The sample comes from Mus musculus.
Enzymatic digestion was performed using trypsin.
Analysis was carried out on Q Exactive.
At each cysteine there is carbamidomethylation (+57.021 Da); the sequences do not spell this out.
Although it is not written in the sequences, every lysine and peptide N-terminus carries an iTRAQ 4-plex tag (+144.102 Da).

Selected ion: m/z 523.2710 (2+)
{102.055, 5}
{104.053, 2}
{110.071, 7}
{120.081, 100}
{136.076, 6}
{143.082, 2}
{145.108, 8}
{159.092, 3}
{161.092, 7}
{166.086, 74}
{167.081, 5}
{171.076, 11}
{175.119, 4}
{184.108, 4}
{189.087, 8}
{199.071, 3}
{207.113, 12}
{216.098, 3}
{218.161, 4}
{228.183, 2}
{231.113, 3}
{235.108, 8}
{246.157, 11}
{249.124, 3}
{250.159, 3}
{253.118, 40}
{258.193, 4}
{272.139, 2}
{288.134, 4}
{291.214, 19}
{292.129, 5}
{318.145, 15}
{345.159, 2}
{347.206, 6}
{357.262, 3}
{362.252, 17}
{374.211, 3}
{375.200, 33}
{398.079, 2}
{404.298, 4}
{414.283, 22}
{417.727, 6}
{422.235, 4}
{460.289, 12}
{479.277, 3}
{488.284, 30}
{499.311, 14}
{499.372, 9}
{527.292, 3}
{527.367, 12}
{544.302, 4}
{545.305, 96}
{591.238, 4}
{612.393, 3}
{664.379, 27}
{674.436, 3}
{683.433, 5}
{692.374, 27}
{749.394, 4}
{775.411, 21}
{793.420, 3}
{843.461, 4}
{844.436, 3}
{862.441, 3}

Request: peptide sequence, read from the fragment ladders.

The precursor appears at m/z 523.2710 with charge 2+; its neutral mass is 1044.527 Da.

b ions in order from the N-terminus, measured from a proton (1.007):
b1 246.157: +245.150 = T with the terminal +144.10
b2 375.200: +129.043 = E
b3 488.284: +113.084 = L/I
b4 545.305: +57.021 = G
b5 692.374: +147.069 = F
b6 793.420: +101.046 = T
Interval from the last b ion to the full peptide (MH+ less H2O): 234.10 = a gap that could be A + Y, or F + S, or H + P

The steps fix TELGFT<gap 234.10>, where a mass stands for residues that they leave open. L stands for leucine or isoleucine, which have the same mass.

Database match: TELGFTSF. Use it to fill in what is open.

SF accounts for the 234.10 gap (calc. 234.100).
Peptide mass: 1044.525 Da (calculated).

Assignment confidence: 0.99
Peaks accounted for:
  166.086 y1
  253.118 y2
  246.157 b1
  375.200 b2
  488.284 b3
  545.305 b4
  692.374 b5
  793.420 b6
  235.108 y2-H2O
  527.292 b4-H2O
  775.411 b6-H2O
  862.441 b7-H2O
  218.161 a1
  347.206 a2
  460.289 a3
  664.379 a5
  161.092 internal TS-CO
  171.076 internal TS-H2O
  189.087 internal TS
  231.113 internal FT-H2O
  249.124 internal FT
  102.055 imm E
  120.081 imm F
  145.108 whole tag